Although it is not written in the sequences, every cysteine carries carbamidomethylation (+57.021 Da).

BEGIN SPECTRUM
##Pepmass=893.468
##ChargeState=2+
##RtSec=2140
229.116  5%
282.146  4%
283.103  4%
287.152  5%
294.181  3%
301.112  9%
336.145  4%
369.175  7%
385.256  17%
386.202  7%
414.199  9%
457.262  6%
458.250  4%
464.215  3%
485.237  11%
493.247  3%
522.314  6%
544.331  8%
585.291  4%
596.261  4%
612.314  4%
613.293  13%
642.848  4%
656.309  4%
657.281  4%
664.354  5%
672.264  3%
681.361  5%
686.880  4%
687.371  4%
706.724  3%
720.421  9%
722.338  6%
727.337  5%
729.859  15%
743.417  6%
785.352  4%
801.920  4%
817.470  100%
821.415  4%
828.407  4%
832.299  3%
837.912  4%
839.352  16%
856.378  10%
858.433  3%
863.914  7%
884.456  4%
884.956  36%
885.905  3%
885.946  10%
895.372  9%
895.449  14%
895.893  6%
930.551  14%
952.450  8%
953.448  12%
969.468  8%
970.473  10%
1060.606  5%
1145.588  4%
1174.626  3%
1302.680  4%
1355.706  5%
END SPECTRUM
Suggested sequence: ANDIAQNELPPTHPIR
Estimated confidence: high, 99%
Modifications: none
Chemical formula: C77H124N24O25
Calculated monoisotopic mass: 1784.9169 Da
Matched intensity: 60%
Bonds covered: 10 of 15
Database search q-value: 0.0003
Peaks accounted for:
229.116: DI internal
283.103: b3-H2O
301.112: b3
385.256: y3
386.202: a4
414.199: b4
457.262: y8-NH3(2+)
485.237: b5
522.314: y4
596.261: b6-NH3
613.293: b6
642.848: y11-NH3(2+)
686.880: y12(2+)
720.421: y6
727.337: b7
743.417: y13(2+)
817.470: y7
839.352: b8-NH3
856.378: b8
884.456: precursor-H2O(2+)
884.956: precursor-NH3(2+)
930.551: y8
952.450: b9-NH3
969.468: b9
1355.706: y12-NH3

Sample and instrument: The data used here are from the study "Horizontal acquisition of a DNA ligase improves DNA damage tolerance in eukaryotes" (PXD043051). organism=Adineta vaga. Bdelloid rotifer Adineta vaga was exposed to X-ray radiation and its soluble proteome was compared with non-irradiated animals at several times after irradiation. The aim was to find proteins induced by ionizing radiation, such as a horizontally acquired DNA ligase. The sample: material: whole animal soluble protein extract. Peptides were produced with trypsin as the protease. Spectrometer: timsTOF Pro.